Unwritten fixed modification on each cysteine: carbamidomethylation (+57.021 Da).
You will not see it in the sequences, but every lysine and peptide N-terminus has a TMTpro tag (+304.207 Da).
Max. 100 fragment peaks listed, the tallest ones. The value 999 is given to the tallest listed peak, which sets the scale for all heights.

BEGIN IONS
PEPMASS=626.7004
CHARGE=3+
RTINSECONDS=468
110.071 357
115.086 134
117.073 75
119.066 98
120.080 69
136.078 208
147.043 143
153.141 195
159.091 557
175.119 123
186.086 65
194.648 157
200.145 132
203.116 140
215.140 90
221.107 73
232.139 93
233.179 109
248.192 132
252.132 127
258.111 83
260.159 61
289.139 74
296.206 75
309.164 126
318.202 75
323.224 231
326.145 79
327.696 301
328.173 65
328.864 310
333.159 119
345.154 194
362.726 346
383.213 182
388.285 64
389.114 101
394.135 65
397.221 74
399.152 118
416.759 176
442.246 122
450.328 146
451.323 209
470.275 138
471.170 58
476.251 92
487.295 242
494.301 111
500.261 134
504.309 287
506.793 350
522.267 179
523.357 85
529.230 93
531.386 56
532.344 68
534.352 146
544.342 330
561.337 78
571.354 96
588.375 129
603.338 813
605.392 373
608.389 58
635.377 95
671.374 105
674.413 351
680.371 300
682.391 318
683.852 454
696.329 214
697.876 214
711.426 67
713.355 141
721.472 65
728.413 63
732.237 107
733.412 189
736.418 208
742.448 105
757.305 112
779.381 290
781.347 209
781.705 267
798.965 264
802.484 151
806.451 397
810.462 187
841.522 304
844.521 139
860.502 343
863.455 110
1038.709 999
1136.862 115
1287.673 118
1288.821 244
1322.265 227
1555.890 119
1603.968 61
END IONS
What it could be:
1) QAVAWLVAM(+15.99)HK 98%
Elemental formula: C74[13C]14H142N18[15N]4O20S
Calculated mass: 1877.0843 Da
Precursor mass error: -2.6 ppm
Intensity explained: 17%
Cleavages seen: 6 of 10
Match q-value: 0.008
Marked peaks:
* 110.071 = imm(H)
* 159.091 = imm(W)
* 451.323 = y1
* 504.309 = b2
* 571.354 = y2-NH3
* 588.375 = y2
* 674.413 = b4
* 742.448 = y4-CH4SO
* 806.451 = y4
* 841.522 = y5-CH4SO
* 860.502 = b5

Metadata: The sample was prepared from Homo sapiens. Conditions of this sample: run type: fraction series; material: spinal cord tissue; extract: high-pH reversed-phase peptide fraction; fraction: 49. Digestion: trypsin. Mass spectrometer Orbitrap Astral, fragmentation HCD.